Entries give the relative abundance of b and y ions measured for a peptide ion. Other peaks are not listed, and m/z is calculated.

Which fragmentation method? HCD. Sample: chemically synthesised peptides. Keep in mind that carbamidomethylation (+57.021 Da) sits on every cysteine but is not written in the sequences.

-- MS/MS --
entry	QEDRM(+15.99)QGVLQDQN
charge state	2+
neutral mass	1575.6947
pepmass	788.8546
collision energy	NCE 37
Product m/z,intensity,assignment
133.061,201,y(1)
261.119,411,y(2)
431.180,474,b(7) 2+
861.352,434,b(7)
960.420,999,b(8)
1073.504,551,b(9)

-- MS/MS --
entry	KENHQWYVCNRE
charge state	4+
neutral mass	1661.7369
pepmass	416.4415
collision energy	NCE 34
Product m/z,intensity,assignment
148.060,232,y(1)
255.127,42,b(4) 2+
258.145,17,b(2)
275.133,6,b(6) 3+
289.621,61,y(4) 2+
304.162,120,y(2)
319.156,171,b(5) 2+
339.155,74,y(5) 2+
412.196,394,b(6) 2+
418.204,685,y(3)
493.728,434,b(7) 2+
509.247,116,b(4)
543.262,48,b(8) 2+
578.235,999,y(4)
637.305,143,b(5)
677.304,94,y(5)
823.385,93,b(6)
840.367,16,y(6)
986.448,25,b(7)

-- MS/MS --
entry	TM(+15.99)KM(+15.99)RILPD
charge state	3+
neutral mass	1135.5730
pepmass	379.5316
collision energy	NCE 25
Product m/z,intensity,assignment
134.045,44,y(1)
231.098,403,y(2)
249.090,74,b(2)
340.665,66,b(5) 2+
344.182,9,y(3)
397.207,227,b(6) 2+
444.752,104,y(7) 2+
453.749,999,b(7) 2+
502.275,45,b(8) 2+
518.270,11,y(8) 2+
680.322,4,b(5)
793.406,15,b(6)

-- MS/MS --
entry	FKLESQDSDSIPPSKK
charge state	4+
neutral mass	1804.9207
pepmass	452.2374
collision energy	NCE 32
Product m/z,intensity,assignment
147.113,130,y(1)
230.150,30,y(4) 2+
275.208,56,y(2)
276.171,124,b(2)
278.676,391,y(5) 2+
362.240,76,y(3)
389.255,64,b(3)
424.711,25,b(7) 2+
459.293,479,y(4)
468.227,20,b(8) 2+
479.764,15,y(9) 2+
518.297,85,b(4)
525.741,40,b(9) 2+
556.345,999,y(5)
569.257,17,b(10) 2+
605.329,41,b(5)
669.429,22,y(6)
733.388,48,b(6)
756.461,23,y(7)
848.415,47,b(7)
871.488,13,y(8)
935.447,16,b(8)
1050.474,74,b(9)
1137.506,43,b(10)

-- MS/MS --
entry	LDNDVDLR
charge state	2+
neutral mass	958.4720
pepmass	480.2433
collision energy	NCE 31
Product m/z,intensity,assignment
175.119,142,y(1)
229.118,295,b(2)
288.203,999,y(2)
343.161,26,b(3)
366.188,5,y(6) 2+
403.230,261,y(3)
458.188,49,b(4)
502.298,289,y(4)
557.257,9,b(5)
617.325,225,y(5)
672.284,7,b(6)
731.368,780,y(6)
785.368,3,b(7)
846.395,798,y(7)

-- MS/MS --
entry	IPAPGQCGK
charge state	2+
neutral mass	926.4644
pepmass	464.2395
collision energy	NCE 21
Product m/z,intensity,assignment
147.113,4,y(1)
204.134,4,y(2)
211.144,110,b(2)
282.181,120,b(3)
323.652,73,y(6) 2+
359.171,83,y(7) 2+
364.165,5,y(3)
379.234,3,b(4)
407.697,999,y(8) 2+
492.223,1,y(4)
549.245,14,y(5)
564.314,1,b(6)
646.298,308,y(6)
717.335,176,y(7)
724.345,3,b(7)
781.366,5,b(8)
814.388,96,y(8)

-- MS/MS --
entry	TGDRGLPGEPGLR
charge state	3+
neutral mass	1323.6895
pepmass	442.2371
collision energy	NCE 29
Product m/z,intensity,assignment
159.076,22,b(2)
175.119,83,y(1)
221.642,293,y(4) 2+
288.203,28,y(2)
345.224,80,y(3)
349.185,48,b(7) 2+
363.201,198,y(7) 2+
377.696,37,b(8) 2+
430.204,16,b(4)
442.217,157,b(9) 2+
442.277,999,y(4)
571.320,42,y(5)
600.310,346,b(6)
612.328,48,y(12) 2+
628.341,102,y(6)
725.394,73,y(7)
754.384,106,b(8)
883.427,91,b(9)

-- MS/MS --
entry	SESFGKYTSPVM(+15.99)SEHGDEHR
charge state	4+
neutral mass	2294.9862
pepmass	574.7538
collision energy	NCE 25
Product m/z,intensity,assignment
175.119,27,y(1)
217.082,362,b(2)
304.114,43,b(3)
312.178,40,y(2)
437.191,300,y(11) 3+
441.220,21,y(3)
450.709,13,b(8) 2+
466.202,60,y(12) 3+
494.225,14,b(9) 2+
557.223,75,y(9) 2+
596.937,12,y(15) 3+
606.757,53,y(10) 2+
613.269,20,y(5)
615.944,94,y(16) 3+
636.299,17,b(6)
655.283,432,y(11) 2+
664.967,120,y(17) 3+
693.978,999,y(18) 3+
698.799,125,y(12) 2+
736.992,24,y(19) 3+
749.323,61,y(13) 2+
750.328,32,y(6)
799.362,29,b(7)
830.855,63,y(14) 2+
900.410,32,b(8)
923.413,15,y(16) 2+
987.442,32,b(9)

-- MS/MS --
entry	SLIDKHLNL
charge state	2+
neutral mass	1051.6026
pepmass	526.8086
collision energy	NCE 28
Product m/z,intensity,assignment
132.102,25,y(1)
201.123,676,b(2)
246.145,236,y(2)
312.695,8,y(5) 2+
314.207,76,b(3)
347.698,33,b(6) 2+
359.229,35,y(3)
370.208,44,y(6) 2+
404.240,59,b(7) 2+
426.751,624,y(7) 2+
429.234,46,b(4)
461.261,502,b(8) 2+
483.293,160,y(8) 2+
496.288,148,y(4)
557.329,23,b(5)
624.383,211,y(5)
694.388,89,b(6)
739.410,690,y(6)
807.472,280,b(7)
852.494,999,y(7)
921.515,20,b(8)